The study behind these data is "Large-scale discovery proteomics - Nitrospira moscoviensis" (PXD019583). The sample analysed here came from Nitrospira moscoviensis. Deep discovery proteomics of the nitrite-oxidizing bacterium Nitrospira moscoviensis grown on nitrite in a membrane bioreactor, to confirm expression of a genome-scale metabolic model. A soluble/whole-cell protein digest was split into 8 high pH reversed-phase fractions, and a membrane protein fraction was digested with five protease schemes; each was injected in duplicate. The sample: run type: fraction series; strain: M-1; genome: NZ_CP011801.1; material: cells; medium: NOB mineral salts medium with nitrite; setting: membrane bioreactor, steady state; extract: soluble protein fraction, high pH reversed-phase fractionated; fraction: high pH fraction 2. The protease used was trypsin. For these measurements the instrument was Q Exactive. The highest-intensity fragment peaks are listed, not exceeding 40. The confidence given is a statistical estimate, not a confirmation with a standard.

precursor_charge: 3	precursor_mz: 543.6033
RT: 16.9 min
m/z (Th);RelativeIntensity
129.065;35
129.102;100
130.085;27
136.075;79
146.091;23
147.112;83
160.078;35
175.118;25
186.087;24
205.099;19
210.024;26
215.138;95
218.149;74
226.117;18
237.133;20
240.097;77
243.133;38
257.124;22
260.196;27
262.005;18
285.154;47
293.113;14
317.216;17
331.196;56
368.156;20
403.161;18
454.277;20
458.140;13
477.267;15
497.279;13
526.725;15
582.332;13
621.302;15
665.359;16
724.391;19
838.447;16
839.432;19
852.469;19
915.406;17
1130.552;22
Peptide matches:
  LEQQYEQQQHVAK, probability 99%
Modified residues: none | Elemental formula: C70H109N21O24 | Monoisotopic mass: 1627.7954 Da | Error: -4.5 ppm | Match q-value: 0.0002 | Protein: Putative Transposon Tn7 transposition protein TnsB (NITMOv2_0119, A0A0K2GJK8) | Stretches of unproven order: L1-E2, Y5-E6
Fragment ions:
129.102: y1-H2O
215.138: a2
147.112: y1
136.075: Y immonium
218.149: y2
243.133: b2
130.085: y1-NH3
1130.552: y9
454.277: y4
317.216: y3
838.447: y7
582.332: y5